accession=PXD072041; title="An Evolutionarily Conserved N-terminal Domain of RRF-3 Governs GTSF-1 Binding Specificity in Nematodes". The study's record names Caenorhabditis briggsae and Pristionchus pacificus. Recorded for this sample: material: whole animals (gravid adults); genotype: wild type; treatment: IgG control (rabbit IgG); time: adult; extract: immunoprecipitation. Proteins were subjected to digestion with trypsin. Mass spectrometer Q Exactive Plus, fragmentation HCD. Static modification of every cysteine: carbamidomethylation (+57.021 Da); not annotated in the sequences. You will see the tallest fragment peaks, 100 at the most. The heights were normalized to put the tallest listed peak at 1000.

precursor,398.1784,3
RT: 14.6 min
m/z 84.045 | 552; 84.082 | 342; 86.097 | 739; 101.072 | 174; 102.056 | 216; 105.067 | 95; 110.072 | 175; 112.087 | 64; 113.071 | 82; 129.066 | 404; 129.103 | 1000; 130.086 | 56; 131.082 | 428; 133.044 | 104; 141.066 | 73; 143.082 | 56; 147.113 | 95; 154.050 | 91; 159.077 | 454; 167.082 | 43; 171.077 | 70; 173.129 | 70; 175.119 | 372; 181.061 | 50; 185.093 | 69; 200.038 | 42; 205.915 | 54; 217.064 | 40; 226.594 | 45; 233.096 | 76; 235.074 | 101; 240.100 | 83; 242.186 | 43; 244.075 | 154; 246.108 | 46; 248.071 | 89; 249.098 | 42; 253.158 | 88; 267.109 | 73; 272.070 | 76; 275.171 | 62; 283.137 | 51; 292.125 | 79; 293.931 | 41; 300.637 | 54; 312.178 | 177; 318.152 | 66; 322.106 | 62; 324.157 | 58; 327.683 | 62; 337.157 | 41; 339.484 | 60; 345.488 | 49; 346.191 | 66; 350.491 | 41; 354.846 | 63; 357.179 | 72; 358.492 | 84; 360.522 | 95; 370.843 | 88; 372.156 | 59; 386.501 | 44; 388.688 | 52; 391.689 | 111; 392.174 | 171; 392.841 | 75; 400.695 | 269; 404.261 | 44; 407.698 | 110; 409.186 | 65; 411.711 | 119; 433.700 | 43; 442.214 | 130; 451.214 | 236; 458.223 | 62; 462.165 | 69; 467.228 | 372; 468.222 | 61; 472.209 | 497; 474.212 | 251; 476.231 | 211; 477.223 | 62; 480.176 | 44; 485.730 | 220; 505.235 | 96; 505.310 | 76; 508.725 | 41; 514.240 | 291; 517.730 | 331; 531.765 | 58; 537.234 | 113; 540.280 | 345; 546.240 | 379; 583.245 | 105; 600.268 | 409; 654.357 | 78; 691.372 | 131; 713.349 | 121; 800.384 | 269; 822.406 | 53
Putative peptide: TGSM[Oxidation]SLQCHR (0.99)
Modifications: oxidation on M4
Precursor mass error: +0.7 ppm
Intensity explained: 52%
Organism: Pristionchus pacificus
Precursor neutral mass: 1191.513 Da
Fragment ions: 84.045 [immonium Q-NH3] | 86.097 [immonium L/I] | 101.072 [immonium Q] | 110.072 [immonium H] | 112.087 [immonium R-NH3] | 131.082 [a_2] | 133.044 [immonium C(cam)] | 141.066 [b_2-H2O] | 159.077 [b_2] | 175.119 [y_1] | 217.064 [internal SM[Oxidation]-H2O] | 235.074 [internal SM[Oxidation]] | 246.108 [b_3] | 292.125 [y_4-NH3++] | 300.637 [y_4++] | 312.178 [y_2] | 322.106 [internal SM[Oxidation]S] | 345.488 [y_8+++] | 357.179 [y_5++] | 391.689 [y_6-H2O++] | 392.174 [parent-H2O+++] | 400.695 [y_6++] | 442.214 [y_7-CH4SO++] | 462.165 [b_5-H2O] | 472.209 [y_3] | 474.212 [y_7++] | 480.176 [b_5] | 485.730 [y_8-CH4SO++] | 508.725 [y_8-H2O++] | 514.240 [y_9-CH4SO++] | 517.730 [y_8++] | 537.234 [y_9-H2O++] | 546.240 [y_9++] | 583.245 [y_4-NH3] | 600.268 [y_4] | 713.349 [y_5] | 800.384 [y_6]